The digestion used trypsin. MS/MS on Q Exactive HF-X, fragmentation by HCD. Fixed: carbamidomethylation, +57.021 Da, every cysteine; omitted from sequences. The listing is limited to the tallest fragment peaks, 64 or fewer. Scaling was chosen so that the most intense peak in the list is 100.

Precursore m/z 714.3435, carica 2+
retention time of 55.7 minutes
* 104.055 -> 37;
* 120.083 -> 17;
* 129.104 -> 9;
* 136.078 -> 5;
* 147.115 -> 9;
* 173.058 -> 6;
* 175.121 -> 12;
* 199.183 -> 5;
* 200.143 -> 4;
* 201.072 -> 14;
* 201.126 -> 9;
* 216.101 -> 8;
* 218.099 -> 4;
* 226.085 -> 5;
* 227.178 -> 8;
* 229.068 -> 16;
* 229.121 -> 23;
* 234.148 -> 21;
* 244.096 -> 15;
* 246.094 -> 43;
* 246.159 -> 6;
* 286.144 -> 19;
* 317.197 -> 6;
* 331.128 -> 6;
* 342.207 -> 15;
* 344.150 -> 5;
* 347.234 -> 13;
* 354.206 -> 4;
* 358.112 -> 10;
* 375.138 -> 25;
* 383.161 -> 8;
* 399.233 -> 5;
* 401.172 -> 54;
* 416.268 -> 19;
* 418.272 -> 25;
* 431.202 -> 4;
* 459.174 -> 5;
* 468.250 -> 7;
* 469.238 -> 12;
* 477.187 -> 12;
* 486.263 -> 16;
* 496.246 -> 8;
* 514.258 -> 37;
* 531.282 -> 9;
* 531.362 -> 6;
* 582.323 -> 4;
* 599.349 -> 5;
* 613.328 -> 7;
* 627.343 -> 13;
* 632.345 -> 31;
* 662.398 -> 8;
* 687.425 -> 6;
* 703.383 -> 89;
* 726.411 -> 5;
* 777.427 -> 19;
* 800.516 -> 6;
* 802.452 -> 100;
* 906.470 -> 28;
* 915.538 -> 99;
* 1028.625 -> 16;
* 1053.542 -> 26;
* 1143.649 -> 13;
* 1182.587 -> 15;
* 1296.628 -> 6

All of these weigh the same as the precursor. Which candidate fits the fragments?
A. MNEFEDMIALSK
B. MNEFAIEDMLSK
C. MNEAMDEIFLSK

Chosen: A (MNEFEDMIALSK). Looking at matched b and y ions, we get 12 for A, 9 for B and 8 for C.

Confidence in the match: confident
Peaks accounted for: y1 (147.115), y2 (234.148), y3 (347.234), y4 (418.272), y5 (531.362), y6 (662.398), y7 (777.427), y8 (906.470), y9 (1053.542), y10 (1182.587), y11 (1296.628), b2 (246.094), b3 (375.138), y1-H2O (129.104), b2-NH3 (229.068), b3-NH3 (358.112), a2 (218.099), internal DMIA (431.202), imm M (104.055), imm F (120.083)
Probably co-isolated: GDLDILVATDVAAR (2+), giving b2 (173.058), y1 (175.121), y2 (246.159), b3 (286.144), y3 (317.197), b4 (401.172), y4 (416.268), b5 (514.258), b6 (627.343), y6 (632.345), y7 (703.383), b7 (726.411), y8 (802.452), y9 (915.538), y10 (1028.625), y11 (1143.649)